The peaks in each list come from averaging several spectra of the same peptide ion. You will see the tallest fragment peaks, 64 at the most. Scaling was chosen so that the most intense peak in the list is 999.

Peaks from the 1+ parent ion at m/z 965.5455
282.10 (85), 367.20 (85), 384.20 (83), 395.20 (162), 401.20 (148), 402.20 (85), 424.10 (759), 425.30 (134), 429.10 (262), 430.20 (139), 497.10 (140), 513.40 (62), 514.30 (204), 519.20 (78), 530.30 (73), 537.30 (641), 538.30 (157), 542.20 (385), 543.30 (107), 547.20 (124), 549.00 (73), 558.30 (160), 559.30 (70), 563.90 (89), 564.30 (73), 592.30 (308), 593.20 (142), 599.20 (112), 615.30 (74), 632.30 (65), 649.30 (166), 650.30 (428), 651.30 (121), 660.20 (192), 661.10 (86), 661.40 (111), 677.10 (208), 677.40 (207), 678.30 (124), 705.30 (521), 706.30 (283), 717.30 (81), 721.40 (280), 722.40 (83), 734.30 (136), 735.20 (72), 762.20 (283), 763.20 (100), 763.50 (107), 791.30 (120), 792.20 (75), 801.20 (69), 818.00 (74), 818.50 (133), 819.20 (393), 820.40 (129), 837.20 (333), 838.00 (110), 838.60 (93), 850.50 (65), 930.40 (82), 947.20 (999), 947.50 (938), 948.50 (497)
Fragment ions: 424.10 -> y4, 425.30 -> y4 iso1, 429.10 -> b4, 537.30 -> y5, 538.30 -> y5 iso1, 542.20 -> b5, 543.30 -> b5 iso1, 650.30 -> y6, 651.30 -> y6 iso1, 705.30 -> b6, 706.30 -> b6 iso1, 721.40 -> y7, 722.40 -> y7 iso1, 734.30 -> a7, 791.30 -> a8, 819.20 -> b8, 947.50 -> precursor-H2O
Top candidate: FPAIIYGGK (very high)
Formula: C48H72N10O11; Intensity explained: 45%; Backbone bonds with an ion: 6 of 8; Protein's organism: Escherichia coli; Order not fixed by the main ion series: F1-P2

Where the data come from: The sample comes from Escherichia coli. Tandem mass spectra were obtained by CID. Fragment tolerance: 0.5 m/z.